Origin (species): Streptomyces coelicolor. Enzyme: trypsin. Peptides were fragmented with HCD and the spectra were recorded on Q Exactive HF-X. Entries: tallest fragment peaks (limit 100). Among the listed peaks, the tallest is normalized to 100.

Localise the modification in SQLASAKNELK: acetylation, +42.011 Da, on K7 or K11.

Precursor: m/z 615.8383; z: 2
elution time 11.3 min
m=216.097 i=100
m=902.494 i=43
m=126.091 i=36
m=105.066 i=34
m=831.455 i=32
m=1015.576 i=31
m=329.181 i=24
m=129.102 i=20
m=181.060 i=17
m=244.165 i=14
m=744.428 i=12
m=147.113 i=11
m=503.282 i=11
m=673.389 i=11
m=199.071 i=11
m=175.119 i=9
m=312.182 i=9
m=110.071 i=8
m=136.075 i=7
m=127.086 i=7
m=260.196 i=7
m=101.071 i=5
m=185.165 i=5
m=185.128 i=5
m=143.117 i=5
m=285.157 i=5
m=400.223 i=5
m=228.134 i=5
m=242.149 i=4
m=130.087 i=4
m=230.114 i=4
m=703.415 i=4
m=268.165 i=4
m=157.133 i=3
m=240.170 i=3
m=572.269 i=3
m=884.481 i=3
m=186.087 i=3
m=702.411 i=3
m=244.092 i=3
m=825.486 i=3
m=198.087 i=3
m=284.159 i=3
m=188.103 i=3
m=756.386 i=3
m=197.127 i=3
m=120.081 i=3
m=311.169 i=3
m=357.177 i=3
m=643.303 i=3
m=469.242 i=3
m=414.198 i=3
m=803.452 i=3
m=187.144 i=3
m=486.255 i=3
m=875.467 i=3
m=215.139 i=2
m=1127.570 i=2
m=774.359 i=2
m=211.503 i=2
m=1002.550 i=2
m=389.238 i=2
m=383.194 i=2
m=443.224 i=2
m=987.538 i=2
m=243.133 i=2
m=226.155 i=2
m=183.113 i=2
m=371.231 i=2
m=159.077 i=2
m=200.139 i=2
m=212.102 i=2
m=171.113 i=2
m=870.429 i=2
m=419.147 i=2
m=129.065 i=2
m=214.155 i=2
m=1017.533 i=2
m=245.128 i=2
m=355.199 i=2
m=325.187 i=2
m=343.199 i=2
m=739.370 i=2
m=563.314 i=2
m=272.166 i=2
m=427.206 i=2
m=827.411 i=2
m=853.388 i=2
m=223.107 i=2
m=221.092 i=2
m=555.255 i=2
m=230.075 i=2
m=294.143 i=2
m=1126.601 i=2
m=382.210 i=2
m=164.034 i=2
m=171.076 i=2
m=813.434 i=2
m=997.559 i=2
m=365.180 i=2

Take y1 at 147.113, y2 at 260.196 and y4 at 503.282: this evidence fits K7 and not K11. SQLASAK[+42.0106]NELK, modified at K7.

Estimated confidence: confident, 99%
Annotation: b2 at 216.097 | y8 at 902.494 | imm. K(ac)-17 at 126.091 | y7 at 831.455 | y9 at 1015.576 | b3 at 329.181 | y1-18 at 129.102 | y6 at 744.428 | y1 at 147.113 | y4 at 503.282 | y5 at 673.389 | b2-17 at 199.071 | y2 at 260.196 | imm. Q at 101.071 | internal LA at 185.128 | imm. K(ac) at 143.117 | internal K[+42.0106]N at 285.157 | b4 at 400.223 | internal QL at 242.149 | y1-17 at 130.087 | internal ASA at 230.114 | internal LA-28 at 157.133 | y8-18 at 884.481 | internal NE at 244.092 | b2-18 at 198.087 | a2 at 188.103 | b3-18 at 311.169 | internal NEL at 357.177 | b5-18 at 469.242 | internal K[+42.0106]NE at 414.198 | y4-17 at 486.255 | internal EL-28 at 215.139 | y3 at 389.238 | b4-17 at 383.194 | internal SAK[+42.0106]N at 443.224 | internal EL at 243.133 | y3-18 at 371.231 | internal AS at 159.077 | internal ASA-18 at 212.102 | internal QL-28 at 214.155 | internal LASA at 343.199 | y10-18^2+ at 563.314 | y10-17 at 1126.601 | b4-18 at 382.210 | y9-18 at 997.559